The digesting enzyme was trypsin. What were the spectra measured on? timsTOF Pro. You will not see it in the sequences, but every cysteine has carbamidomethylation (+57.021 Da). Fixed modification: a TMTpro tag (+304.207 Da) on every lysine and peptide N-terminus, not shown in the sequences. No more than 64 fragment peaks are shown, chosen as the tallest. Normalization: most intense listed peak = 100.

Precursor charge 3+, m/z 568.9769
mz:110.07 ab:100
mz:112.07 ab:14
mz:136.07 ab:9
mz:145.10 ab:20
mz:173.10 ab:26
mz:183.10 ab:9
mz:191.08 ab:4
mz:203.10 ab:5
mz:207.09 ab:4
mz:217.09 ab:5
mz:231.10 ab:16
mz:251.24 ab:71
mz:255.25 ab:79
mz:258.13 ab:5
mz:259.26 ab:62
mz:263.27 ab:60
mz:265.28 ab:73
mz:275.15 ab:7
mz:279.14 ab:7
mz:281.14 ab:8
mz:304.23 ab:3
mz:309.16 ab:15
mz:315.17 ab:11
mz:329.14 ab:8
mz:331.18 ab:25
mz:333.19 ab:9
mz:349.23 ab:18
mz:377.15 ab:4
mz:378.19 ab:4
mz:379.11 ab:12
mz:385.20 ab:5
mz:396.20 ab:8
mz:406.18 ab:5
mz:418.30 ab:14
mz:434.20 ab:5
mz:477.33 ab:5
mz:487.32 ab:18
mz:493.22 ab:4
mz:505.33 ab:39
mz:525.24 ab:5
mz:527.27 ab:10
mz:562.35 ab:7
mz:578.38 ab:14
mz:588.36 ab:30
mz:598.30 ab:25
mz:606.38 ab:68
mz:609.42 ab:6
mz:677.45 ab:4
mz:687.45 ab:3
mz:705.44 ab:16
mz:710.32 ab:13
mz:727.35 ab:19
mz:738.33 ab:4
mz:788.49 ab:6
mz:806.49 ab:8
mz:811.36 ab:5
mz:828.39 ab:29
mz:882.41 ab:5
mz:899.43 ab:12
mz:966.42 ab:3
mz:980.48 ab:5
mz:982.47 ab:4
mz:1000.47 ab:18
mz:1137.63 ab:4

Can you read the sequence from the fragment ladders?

The precursor appears at m/z 568.9769 with charge 3+; its neutral mass is 1703.909 Da.

From the C-terminus, the y series, with water plus one proton (19.018) as its origin:
y? 527.27: +508.25 = an unread stretch
y? 598.30: +71.03 = A
y? 727.35: +129.05 = E
y? 828.39: +101.04 = T
y? 899.43: +71.04 = A
y? 1000.47: +101.04 = T
From the final y ion to the whole peptide (MH+): 704.45 = an unread stretch

b ions read from the N-terminal end; the starting point is a proton (1.007):
b1 418.30: +417.29 = L/I with the terminal +304.21
b2 505.33: +87.03 = S
b3 606.38: +101.05 = T
b4 705.44: +99.06 = V
b5 806.49: +101.05 = T

These steps get as far as LSTVTATEA{508.25}, leaving the gaps open. Each L may be isoleucine.

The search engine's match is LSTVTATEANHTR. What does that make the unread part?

508.25: NHTR, 508.251 by calculation
The peptide's calculated mass is 1703.913 Da.

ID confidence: 99%
Interpreted peaks: H immonium at 110.07 | int. TE-CO at 203.10 | int. TE at 231.10 | y3-NH3 at 396.20 | y7-NH3++ at 406.18 | b1 at 418.30 | a2 at 477.33 | b2-H2O at 487.32 | b2 at 505.33 | y4 at 527.27 | a3 at 578.38 | b3-H2O at 588.36 | y5 at 598.30 | b3 at 606.38 | a4 at 677.45 | b4 at 705.44 | y6-NH3 at 710.32 | y6 at 727.35 | b5-H2O at 788.49 | b5 at 806.49 | y7-NH3 at 811.36 | y7 at 828.39 | y8-NH3 at 882.41 | y8 at 899.43 | y9-H2O at 982.47 | y9 at 1000.47